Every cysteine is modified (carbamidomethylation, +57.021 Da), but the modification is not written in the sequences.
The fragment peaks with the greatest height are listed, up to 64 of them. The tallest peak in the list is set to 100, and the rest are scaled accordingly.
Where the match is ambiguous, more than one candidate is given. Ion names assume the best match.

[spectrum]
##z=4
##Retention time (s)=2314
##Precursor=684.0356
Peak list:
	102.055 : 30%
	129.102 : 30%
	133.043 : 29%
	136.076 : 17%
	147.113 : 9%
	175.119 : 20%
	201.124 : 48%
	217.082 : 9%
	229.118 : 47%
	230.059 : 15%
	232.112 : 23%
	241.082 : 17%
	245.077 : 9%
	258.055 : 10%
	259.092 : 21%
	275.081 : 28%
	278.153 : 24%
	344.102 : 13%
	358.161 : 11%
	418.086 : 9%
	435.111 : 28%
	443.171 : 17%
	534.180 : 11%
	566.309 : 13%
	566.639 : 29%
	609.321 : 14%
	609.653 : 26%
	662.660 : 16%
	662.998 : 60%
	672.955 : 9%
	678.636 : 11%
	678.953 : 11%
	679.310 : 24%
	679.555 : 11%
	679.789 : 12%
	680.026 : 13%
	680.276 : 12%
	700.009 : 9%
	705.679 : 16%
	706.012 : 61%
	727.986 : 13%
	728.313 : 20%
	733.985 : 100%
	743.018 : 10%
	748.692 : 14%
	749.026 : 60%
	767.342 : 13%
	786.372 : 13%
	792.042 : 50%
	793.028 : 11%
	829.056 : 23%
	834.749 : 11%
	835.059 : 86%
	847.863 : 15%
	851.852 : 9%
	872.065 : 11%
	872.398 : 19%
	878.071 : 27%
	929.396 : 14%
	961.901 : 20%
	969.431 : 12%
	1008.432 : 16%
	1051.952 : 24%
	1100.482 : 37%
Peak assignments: 147.113 y1 +K; 278.153 y2 +M; 969.431 y7; 847.863 y13++; 929.396 y14++ +Y; 1008.432 y16++ +GT; 1051.952 y17++ +S; 1100.482 y18++ +P; 733.985 y18+++; 275.081 b2 +CN; 435.111 b3 +C; 534.180 b4 +V; 129.102 y1-H2O; 258.055 b2-NH3; 418.086 b3-NH3; 133.043 a1; 102.055 immonium E; 136.076 immonium Y
Ranking:
#1 CNCVPSGTYGNKHECPCYRDMK: 0.90
Elemental formula: C110H169N35O37S5
Monoisotopic mass: 2732.1022 Da
Precursor error: +4.0 ppm
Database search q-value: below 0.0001
Order not shown by the fragments: C1-N2, G7-T8, G10-C15, P16-D20

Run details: Sample details: material: tempeh; extract: SDS lysate, S-Trap tryptic peptides. Digestion was done with trypsin. Tandem mass spectra were obtained on Orbitrap Exploris 480 by means of HCD fragmentation.